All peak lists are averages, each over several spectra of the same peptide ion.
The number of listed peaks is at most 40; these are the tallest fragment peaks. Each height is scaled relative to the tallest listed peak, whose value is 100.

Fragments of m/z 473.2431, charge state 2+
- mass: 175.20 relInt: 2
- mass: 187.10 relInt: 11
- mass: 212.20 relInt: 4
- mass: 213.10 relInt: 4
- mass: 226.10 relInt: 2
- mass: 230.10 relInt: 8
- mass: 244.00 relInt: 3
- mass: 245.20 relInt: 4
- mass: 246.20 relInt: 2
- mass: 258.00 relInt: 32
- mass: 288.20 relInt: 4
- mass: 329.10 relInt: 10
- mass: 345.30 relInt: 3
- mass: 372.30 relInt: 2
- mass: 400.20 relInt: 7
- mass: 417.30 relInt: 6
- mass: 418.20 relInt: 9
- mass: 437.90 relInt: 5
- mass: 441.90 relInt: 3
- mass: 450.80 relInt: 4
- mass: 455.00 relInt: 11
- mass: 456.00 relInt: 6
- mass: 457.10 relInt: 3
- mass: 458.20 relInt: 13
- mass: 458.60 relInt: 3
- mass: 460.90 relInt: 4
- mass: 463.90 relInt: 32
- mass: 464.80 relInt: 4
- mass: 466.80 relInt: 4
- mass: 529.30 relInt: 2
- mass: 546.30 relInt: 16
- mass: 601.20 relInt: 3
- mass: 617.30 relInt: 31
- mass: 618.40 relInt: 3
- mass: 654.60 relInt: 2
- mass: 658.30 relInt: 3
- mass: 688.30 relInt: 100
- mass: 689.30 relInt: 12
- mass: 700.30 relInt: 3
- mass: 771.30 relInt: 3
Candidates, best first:
  AWAAEELR - 99%
Calculated monoisotopic mass: 944.4716 Da | Intensity explained: 70% | Protein match: Large ribosomal subunit protein uL29m (mrpl4, P87232) | Protein's organism: Schizosaccharomyces pombe
Peak labels: 688.30 (y6), 463.90 (parent-H2O++), 258.00 (b2), 617.30 (y5), 546.30 (y4), 689.30 (y6 isotope), 329.10 (b3), 230.10 (a2), 417.30 (y3), 437.90 (y7++), 288.20 (y2), 618.40 (y5 isotope), 658.30 (b6), 771.30 (b7), 175.20 (y1)

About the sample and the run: Origin (species): Schizosaccharomyces pombe. Fragmentation technique: CID. MS2 resolution: low (0.5 m/z tolerance).